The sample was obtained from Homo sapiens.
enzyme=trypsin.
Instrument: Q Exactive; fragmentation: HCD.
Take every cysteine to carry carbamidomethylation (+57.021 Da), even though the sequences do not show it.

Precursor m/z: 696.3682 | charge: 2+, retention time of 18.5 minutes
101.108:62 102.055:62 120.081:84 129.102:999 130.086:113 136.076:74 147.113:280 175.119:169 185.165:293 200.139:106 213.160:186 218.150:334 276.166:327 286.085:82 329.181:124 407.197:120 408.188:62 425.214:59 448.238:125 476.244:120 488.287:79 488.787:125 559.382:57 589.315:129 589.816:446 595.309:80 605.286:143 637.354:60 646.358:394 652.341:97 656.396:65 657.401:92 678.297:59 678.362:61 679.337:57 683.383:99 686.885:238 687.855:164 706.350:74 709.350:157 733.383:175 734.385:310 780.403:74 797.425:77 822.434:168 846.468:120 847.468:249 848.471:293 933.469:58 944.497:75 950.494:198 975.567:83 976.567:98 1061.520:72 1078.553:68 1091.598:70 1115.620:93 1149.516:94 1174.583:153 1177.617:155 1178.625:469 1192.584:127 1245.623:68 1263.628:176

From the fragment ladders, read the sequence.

Precursor (2+) at m/z 696.3682: neutral mass 1390.722 Da.

The y-ion series, read from the C-terminus, with a start of 19.018 (water plus a proton):
y1 147.113: +128.095 = K
y2 218.150: +71.037 = A
y4 448.238: +230.088 = a gap that may be E + T (this step gives no order)
y5 595.309: +147.071 = F
y6 709.350: +114.041 = N
y7 822.434: +113.084 = L/I
y8 950.494: +128.060 = Q
y9 1078.553: +128.059 = Q
y10 1192.584: +114.031 = N
y11 1263.628: +71.044 = A
Gap from the last y ion to MH+: 128.10 = K

b ions in order from the N-terminus, measured from a proton (1.007):
b2 200.139: +199.132 = a gap that may be A + K (this step gives no order)
b? 683.383: +483.244 = a gap of unknown composition
b? 797.425: +114.042 = N
b? 944.497: +147.072 = F
b? 1174.583: +230.086 = a gap that may be E + T (this step gives no order)
b? 1245.623: +71.040 = A
Gap between the last b ion and the whole peptide (MH+, less water): 128.10 = K

The steps fix KANQQLNF<gap 230.086>AK, where a mass stands for residues that they leave open. L = Leu or Ile.

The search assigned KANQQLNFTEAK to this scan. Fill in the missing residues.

230.086: TE, 230.090 by calculation
Total: 1390.720 Da calculated, 1390.722 Da from the precursor.

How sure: very high
Labelled peaks:
ion	m/z
y1-18	129.102
y2	218.150
y1	147.113
y8	950.494
y11	1263.628
y7	822.434
parent-17^2	687.855
y6	709.350
b10	1174.583
y10	1192.584
y4	448.238
y3-18	329.181
y1-17	130.086
b2	200.139
b6	683.383
F immonium	120.081
y5	595.309
b7	797.425
b8	944.497
b7-17	780.403
y9-17	1061.520
y9	1078.553
b11	1245.623
a1	101.108
E immonium	102.055
b4-17	425.214
y8-17	933.469